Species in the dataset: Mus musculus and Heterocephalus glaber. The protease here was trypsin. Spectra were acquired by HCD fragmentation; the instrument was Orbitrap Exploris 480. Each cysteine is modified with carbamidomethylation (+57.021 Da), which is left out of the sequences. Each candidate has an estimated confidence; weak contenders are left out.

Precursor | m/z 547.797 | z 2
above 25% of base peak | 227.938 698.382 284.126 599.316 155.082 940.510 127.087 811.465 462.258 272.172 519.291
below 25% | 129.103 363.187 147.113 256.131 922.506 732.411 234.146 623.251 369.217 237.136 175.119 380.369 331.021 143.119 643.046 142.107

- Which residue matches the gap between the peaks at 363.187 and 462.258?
  Here the gap is 99.071, a match for valine (V) with its residue mass of 99.068.

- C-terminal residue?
  K (lysine).

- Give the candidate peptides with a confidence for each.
  - GPELVHVSEK: very high

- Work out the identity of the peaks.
  a2 at 127.087; y1-H2O at 129.103; y1 at 147.113; b2 at 155.082; internal-VH at 237.136; a3 at 256.131; b3 at 284.126; y3 at 363.187; y4 at 462.258; y9++ at 519.291; y5 at 599.316; y6 at 698.382; b7 at 732.411; y7 at 811.465; y8-H2O at 922.506; y8 at 940.510

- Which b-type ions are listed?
  b2, b3 and b7.

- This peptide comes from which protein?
  Disks large homolog 2 (Dlg2, Q91XM9, Mus musculus), residues 38 to 47 (other genes whose proteins hold it: 3).